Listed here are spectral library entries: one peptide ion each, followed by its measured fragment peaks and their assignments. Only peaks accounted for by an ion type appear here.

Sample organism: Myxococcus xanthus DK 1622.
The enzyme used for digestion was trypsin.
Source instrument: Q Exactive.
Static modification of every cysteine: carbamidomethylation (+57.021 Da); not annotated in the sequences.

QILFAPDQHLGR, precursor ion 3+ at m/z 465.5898
101.071  11% a1
110.072  26% Imm-H
120.081  76% Imm-F
141.102  5% internal AP-CO
169.098  4% internal AP
175.119  19% y1
185.092  8% internal PD-CO
191.118  19% internal FA-CO
213.087  15% internal PD
214.155  42% a2
219.113  8% internal FA
224.139  20% b2-H2O
225.123  4% b2-NH3
232.140  25% y2
233.165  30% internal LF-CO
241.645  9% y4 2+
242.149  11% b2
261.160  25% internal LF
297.161  20% y5-NH3 2+
305.675  4% y5 2+
332.197  4% internal LFA
337.223  11% b3-H2O
338.204  6% b3-NH3
341.146  6% internal PDQ
345.224  28% y3
363.187  8% y6 2+
402.712  6% y7-H2O 2+
403.202  6% y7-NH3 2+
411.714  100% y7 2+
447.233  35% y8 2+
459.586  6% prec-H2O 3+
459.920  6% prec-H2O 3+ isotope
482.284  24% y4
484.292  10% b4-H2O
555.329  12% b5-H2O
593.318  8% y5-NH3
610.341  24% y5
725.367  19% y6
767.408  4% b7-H2O
822.421  42% y7
893.458  11% y8
1040.529  4% y9
Est. probability: 99%

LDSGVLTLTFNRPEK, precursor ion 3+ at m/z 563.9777
120.081  14% Imm-F
129.102  27% y1-H2O
130.086  7% y1-NH3
147.113  11% y1
187.144  27% internal LT-CO
197.129  8% internal LT-H2O
201.123  74% a2
215.139  24% internal LT
229.118  72% b2
242.077  27% internal DSG-H2O
244.129  53% internal SGV
260.088  25% internal DSG
355.162  12% b4-H2O
357.214  9% internal SGVL
359.156  29% internal DSGV
373.211  15% y3
444.244  6% a5
446.237  10% y7 2+
472.241  7% b5
502.780  12% y8 2+
529.312  13% y4
553.305  20% y9 2+
600.840  7% y10-H2O 2+
609.846  28% y10 2+
643.354  24% y5
659.379  7% y11 2+
687.892  7% y12 2+
731.405  24% y13 2+
779.913  8% y14-H2O 2+
788.916  14% y14 2+
790.420  44% y6
874.446  7% y7-NH3
891.466  100% y7
1004.552  62% y8
1088.579  10% y9-NH3
1105.598  80% y9
1218.683  37% y10
Est. probability: 99%

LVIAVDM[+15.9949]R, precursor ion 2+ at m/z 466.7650
72.082  48% Imm-V
86.097  100% Imm-L/I
104.053  1% Imm-M
112.087  2% Imm-R-NH3
143.118  6% internal AV-CO
157.133  7% internal IA-CO
171.113  8% internal AV
175.119  10% y1
185.129  8% internal IA
185.165  32% a2
213.160  16% b2
258.156  7% y2-CH4SO
322.153  6% y2
437.182  2% y3
472.251  3% y4-CH4SO
536.249  4% y4
543.290  5% y5-CH4SO
607.287  8% y5
656.370  11% y6-CH4SO
720.369  8% y6
Est. probability: 99%

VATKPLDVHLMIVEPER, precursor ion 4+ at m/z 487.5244
143.118  9% a2
158.092  6% y1-NH3
171.113  9% b2
175.119  53% y1
201.109  19% y3 2+
212.139  6% internal TK-H2O
217.137  16% internal LM-CO
227.102  5% internal EP
230.150  13% internal TK
237.135  6% internal VH
245.132  8% internal LM
304.162  12% y2
326.171  7% internal PLD
350.219  7% internal VHL
384.187  8% y3-NH3
401.214  100% y3
481.277  64% b9 2+
512.245  15% y4-H2O
528.815  5% b10-H2O 2+
530.256  25% y4
537.819  58% b10 2+
562.300  7% y9 2+
594.338  6% b11-H2O 2+
603.339  34% b11 2+
629.325  12% y5
659.882  13% b12 2+
675.386  5% internal PLDVHL
725.418  8% b7
742.408  7% y6
774.418  7% y13 2+
824.487  15% b8
873.451  10% y7
Est. probability: 99%

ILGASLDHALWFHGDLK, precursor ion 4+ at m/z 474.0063
147.113  62% y1
159.092  28% Imm-W
198.088  5% internal GAS-H2O
199.181  96% a2
216.098  19% internal GAS
227.175  26% b2
242.150  11% internal LGA
242.186  11% y2-H2O
260.197  100% y2
310.114  28% internal HGD
324.130  12% internal DHA
432.246  30% y4
437.215  9% internal LDHA
457.184  14% internal FHGD
551.298  5% y5-H2O
569.303  33% y5
612.318  9% y10 2+
669.834  5% y11 2+
716.371  19% y6
726.373  5% y12 2+
761.370  6% y13-NH3 2+
769.893  12% y13 2+
833.919  13% y15 2+
902.452  20% y7
1015.540  16% y8
1086.574  15% y9
Est. probability: 99%